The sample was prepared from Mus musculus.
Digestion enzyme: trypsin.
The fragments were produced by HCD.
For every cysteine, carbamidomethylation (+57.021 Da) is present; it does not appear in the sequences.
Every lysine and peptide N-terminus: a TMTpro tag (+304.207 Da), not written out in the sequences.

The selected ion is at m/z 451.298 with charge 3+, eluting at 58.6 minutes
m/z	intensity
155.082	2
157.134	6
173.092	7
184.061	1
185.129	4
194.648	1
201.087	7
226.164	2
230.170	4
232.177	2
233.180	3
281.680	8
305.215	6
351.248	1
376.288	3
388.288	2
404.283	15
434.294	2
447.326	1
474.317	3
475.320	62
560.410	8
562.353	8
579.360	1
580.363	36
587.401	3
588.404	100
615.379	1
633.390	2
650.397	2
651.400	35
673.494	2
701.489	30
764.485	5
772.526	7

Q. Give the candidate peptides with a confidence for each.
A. VAILAEK (very strong)

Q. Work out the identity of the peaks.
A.
| m/z | ion |
|---|---|
| 588.404 | b3 |
| 475.320 | b2 |
| 580.363 | y2 |
| 651.400 | y3 |
| 701.489 | b4 |
| 404.283 | b1 |
| 281.680 | y2-H2O^2 |
| 562.353 | y2-H2O |
| 560.410 | a3 |
| 201.087 | internal-AE |
| 173.092 | internal-AE-CO |
| 772.526 | b5 |
| 305.215 | intact tag |
| 157.134 | internal-AI-CO |
| 764.485 | y4 |
| 185.129 | internal-AI |
| 376.288 | a1 |
| 226.164 | y1^2 |
| 434.294 | y1-NH3 |
| 673.494 | a4 |
| 633.390 | y3-H2O |
| 447.326 | a2 |

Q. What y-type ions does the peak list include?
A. y1, y2, y3 and y4.